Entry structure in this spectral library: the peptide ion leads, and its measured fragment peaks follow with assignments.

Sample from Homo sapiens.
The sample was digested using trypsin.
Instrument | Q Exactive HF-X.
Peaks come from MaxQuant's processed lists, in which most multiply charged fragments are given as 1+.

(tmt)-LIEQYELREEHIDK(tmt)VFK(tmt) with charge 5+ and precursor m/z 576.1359
101.071 18 imm. Q
102.055 29 imm. E
110.071 80 imm. H
120.081 13 imm. F
136.076 45 imm. Y
173.150 6
214.676 5
230.171 97 whole tag
247.108 5
315.260 20 a1
330.271 5
343.255 70 b1
376.277 39 y1
428.342 11 a2
456.339 59 b2
473.293 7 DK(tmt) internal
501.288 5
523.345 51 y2
528.279 5 ELRE internal
557.386 9 a3
585.382 54 b3
602.409 10
622.414 17 y3
685.446 7 a4
713.442 22 b4
822.547 8
824.555 7
938.578 8
940.584 7
979.673 90 y4
1004.051 8
1005.551 17 b6
1050.659 11
1094.700 100 y5
1104.686 6
1152.068 7
1207.784 58 y6
1274.736 9 b8
1344.843 9 y7
1375.783 14 a9
1403.777 14 b9
1487.804 9
1504.825 57 a10
1515.797 10 b10-NH3
1532.820 74 b10
1624.869 14
1641.883 24 a11
1652.856 9 b11-NH3
1669.879 38 b11
1845.035 7
1855.096 5 y11-NH3
1872.115 40 y11
1897.990 20 b13
1983.147 8 y12-H2O
2001.158 29 y12
2119.141 8
2164.222 46 y13
2275.262 29 y14-NH3
2292.281 14 y14
2301.391 8
2386.288 8
2421.322 9 y15
2534.407 5 y16
2721.535 6
Confidence: 0.99

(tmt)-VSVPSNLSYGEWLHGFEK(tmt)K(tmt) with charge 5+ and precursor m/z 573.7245
110.072 17 imm. H
120.081 5 imm. F
136.076 17 imm. Y
157.098 4 PS-CO internal
159.092 19 imm. W
167.082 3 PS-H2O internal
175.119 8
185.093 3 PS internal
187.072 3 GE internal
200.140 5
202.083 3 SN internal
221.093 3 YG internal
223.108 16 SY-CO internal
230.171 23 whole tag
251.104 5 SY internal
251.149 3 LH internal
281.125 5 PSN-H2O internal
299.136 6 PSN internal
301.244 5 a1
308.125 4 SYG internal
329.240 14 b1
350.136 5 YGE internal
359.241 5
373.152 6 GEW internal
376.277 10 y1
388.277 3 a2
398.261 7 b2-H2O
416.272 47 b2
437.168 3 SYGE internal
474.268 5
487.346 18 a3
497.330 9 b3-H2O
515.341 62 b3
681.416 7 b5-H2O
686.422 10
699.426 9 b5
733.536 8 y2
785.474 3 a6
795.459 4 b6-H2O
813.470 17 b6
834.389 4
862.578 4 y3
903.411 4
909.542 4
911.551 3
912.552 5
921.422 6
1009.647 11 y4
1046.604 16
1066.669 79 y5
1146.612 18
1161.693 3
1203.729 100 y6
1316.813 28 y7
1502.893 15 y8
1631.937 5 y9
1634.068 3
1688.958 26 y10
1720.123 6
1852.021 12 y11
1939.053 14 y12
2135.190 4
2292.320 8
2707.508 7
Confidence: 0.99

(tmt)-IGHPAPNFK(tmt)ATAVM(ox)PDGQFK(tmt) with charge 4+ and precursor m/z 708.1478
110.071 14 imm. H
120.081 6 imm. F
136.076 4
141.102 8 PA-CO internal
166.087 3
169.098 4 PA internal
173.150 5
175.119 5
176.160 3
185.092 5 PD-CO internal
212.103 6 PN internal
213.087 8 PD internal
230.171 62 whole tag
248.181 4
270.109 5 PDG internal
287.138 5
301.244 4
315.260 9 a1
329.239 3
343.255 9 b1
376.277 38 y1
400.277 20 b2
493.346 4
509.341 31 a3
523.345 34 y2
537.336 100 b3
634.388 18 b4
651.405 4 y3
677.431 31 a5
703.347 6
705.426 50 b5
716.431 11 PNFK(tmt) internal
733.535 7
787.468 7 PNFK(tmt)A internal
823.451 9 y5
870.503 6
888.517 4 PNFK(tmt)AT internal
916.523 3 b7
920.506 34 y6
931.558 5
941.541 5
945.614 4
959.554 9
1003.543 4 y7-CH4SO
1058.623 6
1105.652 3
1127.645 3
1141.659 5
1491.888 6 b10
1574.925 6 b11-H2O
1592.938 10 b11
1635.979 6 a12
1645.962 6 b12-H2O
1663.972 7 b12
1664.975 14
1736.052 5
1763.042 3 b13
1764.046 9
1847.080 3
1911.081 4
1968.050 5
2017.150 4
2061.159 4 y15-CH4SO
2766.583 7
Confidence: 0.99

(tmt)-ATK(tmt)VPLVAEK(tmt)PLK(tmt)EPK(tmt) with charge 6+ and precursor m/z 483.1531
110.072 51
120.081 5
136.076 3
173.150 3
175.119 3
181.109 3
183.150 6 PL-CO internal
188.160 3
209.104 9
211.145 4 PL internal
230.171 71 whole tag
248.181 6
301.208 7 b1
313.244 4
318.210 4
330.271 4
376.277 26 y1
379.759 3
386.261 4
429.294 4
473.330 19 y2
487.309 3 EK(tmt) internal
536.307 37
649.392 23
715.488 4
731.520 21 a3
759.515 76 b3
786.451 6
830.588 40 a4
844.547 7
857.490 7
858.584 100 b4
915.532 4
917.541 4
955.637 4 b5
957.632 3
959.630 5 y4
965.626 14
1014.650 4
1040.726 22 a6
1068.721 38 b6
1072.659 93
1115.692 8
1143.696 40
1149.754 3
1169.769 26 y6
1252.760 16
1254.782 3
1280.754 12
1289.885 6
1447.010 17
1498.947 3
1527.027 9 y7
1569.982 13
1572.994 6
1656.071 10 y8
1669.052 12
1727.108 55 y9
1772.012 6
1775.022 4
1826.177 38 y10
1929.139 6
1939.257 5 y11
2036.316 3 y12
Confidence: 0.98

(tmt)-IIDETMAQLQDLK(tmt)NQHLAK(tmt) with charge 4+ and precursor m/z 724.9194
101.071 28 imm. Q
102.055 9 imm. E
104.053 55 imm. M
110.072 51 imm. H
120.081 10
136.076 15
173.150 8
175.119 10
195.113 7
200.104 12 AQ internal
230.171 96 whole tag
242.151 6 QL internal
304.163 16
315.260 12 a1
343.255 26 b1
376.277 48 y1
447.314 83 y2
456.340 16 b2
463.309 7
517.302 6
560.399 55 y3
571.367 46 b3
672.415 8 a4
697.389 7
697.459 28 y4
700.411 55 b4
716.404 6
757.429 9
773.462 12 a5
783.448 48 b5-H2O
801.458 100 b5
828.479 6
904.505 8 a6
914.487 16 b6-H2O
932.500 45 b6
1003.536 38 b7
1113.687 12
1131.595 20 b8
1242.730 17
1296.819 14 y7
1355.817 16
1409.905 31 y8
1518.880 21
1524.932 25 y9
1609.951 6
1617.946 12
1635.967 19 y10-NH3
1652.991 29 y10
1688.989 6
1746.008 14
1766.077 31 y11
1858.087 6
1859.127 8
1877.113 22 y12-NH3
1880.152 6
1894.137 6 y12
1944.184 7
1965.172 9 y13
1991.222 7
2009.230 7
2017.174 7
2107.282 6
2174.301 31
2568.462 6
Confidence: 0.99